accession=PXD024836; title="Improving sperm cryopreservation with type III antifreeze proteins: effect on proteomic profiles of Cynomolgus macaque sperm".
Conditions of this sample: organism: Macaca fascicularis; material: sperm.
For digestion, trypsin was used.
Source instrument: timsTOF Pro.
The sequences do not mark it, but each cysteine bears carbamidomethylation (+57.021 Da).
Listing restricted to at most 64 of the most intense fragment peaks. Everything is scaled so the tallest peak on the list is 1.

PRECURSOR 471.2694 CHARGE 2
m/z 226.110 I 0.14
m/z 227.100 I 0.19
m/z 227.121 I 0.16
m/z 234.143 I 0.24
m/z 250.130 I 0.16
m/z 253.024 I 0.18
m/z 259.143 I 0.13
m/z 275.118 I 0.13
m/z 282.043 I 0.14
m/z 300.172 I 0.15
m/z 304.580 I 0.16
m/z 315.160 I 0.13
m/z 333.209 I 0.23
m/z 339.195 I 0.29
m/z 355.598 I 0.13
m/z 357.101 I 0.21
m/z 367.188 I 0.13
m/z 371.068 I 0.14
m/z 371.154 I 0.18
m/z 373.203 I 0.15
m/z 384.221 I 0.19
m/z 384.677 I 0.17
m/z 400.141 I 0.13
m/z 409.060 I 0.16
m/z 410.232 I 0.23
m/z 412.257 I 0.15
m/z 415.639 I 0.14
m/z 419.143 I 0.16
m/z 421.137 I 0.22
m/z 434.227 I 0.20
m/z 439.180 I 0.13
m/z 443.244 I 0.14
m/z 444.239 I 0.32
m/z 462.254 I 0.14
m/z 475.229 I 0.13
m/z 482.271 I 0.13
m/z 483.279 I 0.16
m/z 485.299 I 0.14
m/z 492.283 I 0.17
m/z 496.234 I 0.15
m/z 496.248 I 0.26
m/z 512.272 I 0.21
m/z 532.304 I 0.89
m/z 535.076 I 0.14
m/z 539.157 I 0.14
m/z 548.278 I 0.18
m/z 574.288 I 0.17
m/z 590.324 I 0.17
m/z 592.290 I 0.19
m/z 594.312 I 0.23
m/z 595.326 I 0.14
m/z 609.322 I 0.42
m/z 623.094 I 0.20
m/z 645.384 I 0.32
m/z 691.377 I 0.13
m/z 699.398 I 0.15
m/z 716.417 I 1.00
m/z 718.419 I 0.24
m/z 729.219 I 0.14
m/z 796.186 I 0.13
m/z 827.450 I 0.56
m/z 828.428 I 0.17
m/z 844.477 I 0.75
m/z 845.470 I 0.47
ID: PQAIAQVSK (confidence 0.99)
Modified residues: none | Formula: C41H72N12O13 | Explained intensity: 42% | Bond coverage: 6 of 8 | Precursor neutral mass: 940.524 Da
Fragment assignments: y7 (716.417), y5 (532.304), y8 (844.477), y8-NH3 (827.450), b6 (609.322), y6 (645.384), y4-NH3 (444.239), y2 (234.143), y3 (333.209), b4 (410.232), internal QAIA (384.221), b6-NH3 (592.290), y7-NH3 (699.398), precursor-H2O++ (462.254), internal QVS (315.160), b7-NH3 (691.377)